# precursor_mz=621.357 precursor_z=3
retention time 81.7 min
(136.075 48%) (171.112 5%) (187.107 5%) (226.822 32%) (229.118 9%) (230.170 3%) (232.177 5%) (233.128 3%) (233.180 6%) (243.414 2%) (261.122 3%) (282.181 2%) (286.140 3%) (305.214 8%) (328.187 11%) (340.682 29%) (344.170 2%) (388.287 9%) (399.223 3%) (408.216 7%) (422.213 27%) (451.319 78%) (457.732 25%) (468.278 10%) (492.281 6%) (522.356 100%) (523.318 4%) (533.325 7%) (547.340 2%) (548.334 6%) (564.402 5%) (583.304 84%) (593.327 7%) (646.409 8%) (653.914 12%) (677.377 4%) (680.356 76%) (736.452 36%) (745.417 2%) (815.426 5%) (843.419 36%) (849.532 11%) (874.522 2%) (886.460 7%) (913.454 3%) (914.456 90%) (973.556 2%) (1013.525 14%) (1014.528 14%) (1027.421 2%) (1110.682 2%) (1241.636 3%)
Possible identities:
1. [TMTpro]-YDPYAVLDVAK[TMTpro] (high)
Mods: a TMTpro tag on the N-terminus and a TMTpro tag on K11
Elemental formula: C75[13C]14H138N14[15N]4O24
Theoretical neutral mass: 1861.0482 Da
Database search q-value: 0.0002
Organism: Bdellovibrio bacteriovorus
Measured neutral mass: 1861.049 Da
Annotated peaks: Y immonium (136.075) | int AV (171.112) | int LD (229.118) | int PY-CO (233.128) | int PY (261.122) | int DVA (286.140) | cleaved tag (305.214) | int VLD (328.187) | int AVLD (399.223) | y1+ (451.319) | b1+ (468.278) | y2+ (522.356) | b2+ (583.304) | b3+ (680.356) | y4+ (736.452) | a4+ (815.426) | b4+ (843.419) | y5+ (849.532) | a5+ (886.460) | b5+ (914.456) | b6+ (1013.525) | b6+ isotope (1014.528) | b8+ (1241.636)

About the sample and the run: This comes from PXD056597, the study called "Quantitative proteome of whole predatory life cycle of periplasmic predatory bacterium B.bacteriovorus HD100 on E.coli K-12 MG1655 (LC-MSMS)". Sample origin: Bdellovibrio bacteriovorus HD100. The sample: strain: HD100 and K-12 MG1655; material: cell pellet; genotype: wild type; medium: Ca/HEPES buffer. Peptides were produced with trypsin as the protease. Mass spectrometer: Orbitrap Fusion Lumos.